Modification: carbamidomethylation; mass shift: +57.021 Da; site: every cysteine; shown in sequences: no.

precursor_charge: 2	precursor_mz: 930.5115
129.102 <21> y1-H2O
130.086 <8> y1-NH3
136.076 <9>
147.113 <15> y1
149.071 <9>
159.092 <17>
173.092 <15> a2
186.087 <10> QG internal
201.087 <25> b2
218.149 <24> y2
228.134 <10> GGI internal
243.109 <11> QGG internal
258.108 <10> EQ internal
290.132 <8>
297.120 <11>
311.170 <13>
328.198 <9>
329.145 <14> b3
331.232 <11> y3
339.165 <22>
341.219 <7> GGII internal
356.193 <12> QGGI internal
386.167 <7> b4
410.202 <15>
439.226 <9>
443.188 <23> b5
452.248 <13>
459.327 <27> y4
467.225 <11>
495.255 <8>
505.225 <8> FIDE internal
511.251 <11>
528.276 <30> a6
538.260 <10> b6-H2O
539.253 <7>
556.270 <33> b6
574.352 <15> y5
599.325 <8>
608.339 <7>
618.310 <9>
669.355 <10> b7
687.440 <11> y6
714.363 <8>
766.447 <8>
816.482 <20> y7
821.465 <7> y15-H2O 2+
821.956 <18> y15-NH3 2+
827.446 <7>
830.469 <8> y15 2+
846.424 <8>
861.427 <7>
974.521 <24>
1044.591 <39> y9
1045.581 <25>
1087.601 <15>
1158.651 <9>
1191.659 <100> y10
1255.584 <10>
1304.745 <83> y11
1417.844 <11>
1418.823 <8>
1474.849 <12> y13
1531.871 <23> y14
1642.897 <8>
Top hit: AEQGGIIFIDEIDKIAK, 99%
PTMs: none
Theoretical neutral mass: 1859.0040 Da
Precursor error: +2.4 ppm
Protein match: ATP-dependent protease ATPase subunit HslU (hslU, A0ABM5LW89)
Position in protein: 270-286
Measured neutral mass: 1859.008 Da

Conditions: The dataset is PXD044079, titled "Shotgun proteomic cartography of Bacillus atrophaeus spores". Sample source (organism): Bacillus atrophaeus ATCC 9372. Sample details: strain: ATCC 9372; material: spores; extract: SDS-PAGE single band, trypsin digest. Enzyme: trypsin. Mass spectrometer: Q Exactive HF.